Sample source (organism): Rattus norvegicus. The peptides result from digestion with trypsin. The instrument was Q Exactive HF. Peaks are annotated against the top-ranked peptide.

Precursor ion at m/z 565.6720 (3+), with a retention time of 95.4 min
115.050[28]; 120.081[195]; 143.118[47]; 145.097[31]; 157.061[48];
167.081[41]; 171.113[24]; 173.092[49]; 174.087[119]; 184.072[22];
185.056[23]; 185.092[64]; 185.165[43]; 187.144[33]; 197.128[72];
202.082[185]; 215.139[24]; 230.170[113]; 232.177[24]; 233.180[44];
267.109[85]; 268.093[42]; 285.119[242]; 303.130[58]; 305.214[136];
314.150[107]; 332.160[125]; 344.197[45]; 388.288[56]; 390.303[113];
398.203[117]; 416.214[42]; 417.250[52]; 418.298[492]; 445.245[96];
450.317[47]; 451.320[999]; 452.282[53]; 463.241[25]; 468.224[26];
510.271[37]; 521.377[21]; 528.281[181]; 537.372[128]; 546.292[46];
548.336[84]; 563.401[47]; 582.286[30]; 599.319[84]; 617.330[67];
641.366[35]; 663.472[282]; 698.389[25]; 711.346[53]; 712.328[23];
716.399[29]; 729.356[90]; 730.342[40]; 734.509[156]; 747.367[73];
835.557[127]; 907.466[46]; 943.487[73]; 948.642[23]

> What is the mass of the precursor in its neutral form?
Multiplying (m/z − 1.00728) by 3 gives a neutral mass of 1693.994 Da.

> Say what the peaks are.
451.32 y1 +K(+304.21); 663.47 y3 +VL; 734.51 y4 +A; 835.56 y5 +T; 948.64 y6 +L; 202.08 b2 +NS; 303.13 b3 +T; 416.21 b4 +L; 747.37 b7 +PSF; 184.07 b2-H2O; 185.06 b2-NH3; 285.12 b3-H2O; 398.20 b4-H2O; 582.29 b6-H2O; 729.36 b7-H2O; 730.34 b7-NH3; 943.49 b9-H2O; 174.09 a2; 143.12 AV-CO internal; 145.10 TA-CO internal; 167.08 PS-H2O internal; 171.11 AV internal; 173.09 TA internal; 185.09 PS internal; 187.14 TL-CO internal; 197.13 TL-H2O internal; 215.14 TL internal; 314.15 PSF-H2O internal; 332.16 PSF internal; 445.25 LPSF internal; 546.29 PSFLT internal; 617.33 PSFLTA internal; 120.08 F immonium; 305.21 cleaved tag

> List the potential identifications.
* NSTLPSFLTAVLK(+304.21) 99%

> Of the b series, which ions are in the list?
b2, b3, b4 and b7.

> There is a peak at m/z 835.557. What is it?
m/z 835.557 is labelled y5, which refers to the last 5 residues (TAVLK), charge 1+.

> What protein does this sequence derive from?
Huntingtin (Htt, P51111), residues 2349 to 2361.

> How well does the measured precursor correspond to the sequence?
Expected m/z 565.6719; deviation +0.2 ppm.